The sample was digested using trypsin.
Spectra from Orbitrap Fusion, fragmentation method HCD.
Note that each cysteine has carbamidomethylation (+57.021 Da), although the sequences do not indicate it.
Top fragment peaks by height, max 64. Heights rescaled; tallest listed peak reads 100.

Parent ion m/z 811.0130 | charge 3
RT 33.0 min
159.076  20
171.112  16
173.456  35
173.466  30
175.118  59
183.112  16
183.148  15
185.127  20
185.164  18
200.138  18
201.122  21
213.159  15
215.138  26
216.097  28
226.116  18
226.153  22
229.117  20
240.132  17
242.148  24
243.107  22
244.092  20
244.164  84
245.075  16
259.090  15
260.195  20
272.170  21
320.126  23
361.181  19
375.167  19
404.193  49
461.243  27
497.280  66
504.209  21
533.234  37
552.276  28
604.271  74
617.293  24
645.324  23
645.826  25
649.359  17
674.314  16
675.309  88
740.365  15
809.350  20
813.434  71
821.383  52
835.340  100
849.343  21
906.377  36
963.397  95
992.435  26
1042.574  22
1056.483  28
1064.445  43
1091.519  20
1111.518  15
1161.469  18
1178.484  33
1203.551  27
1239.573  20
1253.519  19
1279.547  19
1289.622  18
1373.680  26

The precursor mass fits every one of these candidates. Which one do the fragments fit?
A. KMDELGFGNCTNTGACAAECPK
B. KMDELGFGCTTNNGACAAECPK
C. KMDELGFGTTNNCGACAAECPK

Candidate A: KMDELGFGNCTNTGACAAECPK.

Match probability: 99%
Explained peaks: 244.16 y2 +PK; 404.19 y3 +C; 533.23 y4 +E; 604.27 y5 +A; 675.31 y6 +A; 835.34 y7 +C; 906.38 y8 +A; 963.40 y9 +G; 1064.45 y10 +T; 1178.48 y11 +N; 375.17 b3 +KMD; 504.21 b4 +E; 617.29 b5 +L; 674.31 b6 +G; 821.38 b7 +F; 1253.52 b11; 226.15 y2-H2O; 1161.47 y11-NH3; 244.09 b4-NH3²⁺; 159.08 internal TG; 171.11 internal LG; 216.10 internal TN; 245.08 internal DE